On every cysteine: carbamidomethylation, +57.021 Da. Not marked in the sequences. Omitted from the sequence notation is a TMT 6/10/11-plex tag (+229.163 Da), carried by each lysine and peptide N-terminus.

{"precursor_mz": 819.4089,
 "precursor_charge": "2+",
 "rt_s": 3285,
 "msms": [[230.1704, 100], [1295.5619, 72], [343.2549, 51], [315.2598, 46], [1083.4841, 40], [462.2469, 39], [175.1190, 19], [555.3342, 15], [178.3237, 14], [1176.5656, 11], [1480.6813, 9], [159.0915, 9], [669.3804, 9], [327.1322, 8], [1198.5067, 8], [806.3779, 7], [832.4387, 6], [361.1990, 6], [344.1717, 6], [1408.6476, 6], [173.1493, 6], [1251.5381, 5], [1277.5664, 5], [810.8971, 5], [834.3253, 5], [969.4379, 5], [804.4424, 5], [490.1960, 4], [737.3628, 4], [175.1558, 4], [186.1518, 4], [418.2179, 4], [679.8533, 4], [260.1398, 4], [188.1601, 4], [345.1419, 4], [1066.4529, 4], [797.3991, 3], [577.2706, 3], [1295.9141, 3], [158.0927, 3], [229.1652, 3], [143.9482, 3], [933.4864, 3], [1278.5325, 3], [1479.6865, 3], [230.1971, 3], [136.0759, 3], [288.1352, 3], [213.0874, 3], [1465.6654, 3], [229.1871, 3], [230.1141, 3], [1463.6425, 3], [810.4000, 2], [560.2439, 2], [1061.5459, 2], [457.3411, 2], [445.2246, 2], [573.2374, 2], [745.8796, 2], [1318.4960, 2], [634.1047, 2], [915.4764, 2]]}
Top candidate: LPDNYTQDTWR 99%
Elemental formula: C70[13C]4H109N18[15N]O23 | Calculated monoisotopic mass: 1636.8048 Da | Explained intensity: 83% | Backbone bonds with an ion: 10 of 10 | Protein: Cullin-4A (CUL4A, Q13619) | Protein positions: 54-64 | Precursor neutral mass: 1636.803 Da
Peak annotations:
imm(Y) 136.08
y1-NH3 158.09
imm(W) 159.09
y1 175.12
internal PD 213.09
internal TQ 230.11
tag ion 230.17
internal TW-CO 260.14
internal TW 288.14
a1 315.26
internal PDN 327.13
b1 343.25
y2-NH3 344.17
internal TQD 345.14
y2 361.20
y3-NH3 445.22
y3 462.25
internal PDNY 490.20
b3 555.33
y4-NH3 560.24
y4 577.27
b4 669.38
a5 804.44
y6 806.38
parent-H2O^2 810.40
parent-NH3^2 810.90
b5 832.44
b6-H2O 915.48
b6 933.49
y7 969.44
b7 1061.55
y8-NH3 1066.45
y8 1083.48
b8 1176.57
y9 1198.51
y10-H2O 1277.57
y10-NH3 1278.53
y10 1295.56

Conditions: Sample: Homo sapiens. Conditions of this sample: material: cultured cells. Proteins were subjected to digestion with trypsin. Mass spectrometer: Orbitrap Fusion Lumos. Fragmentation method: HCD.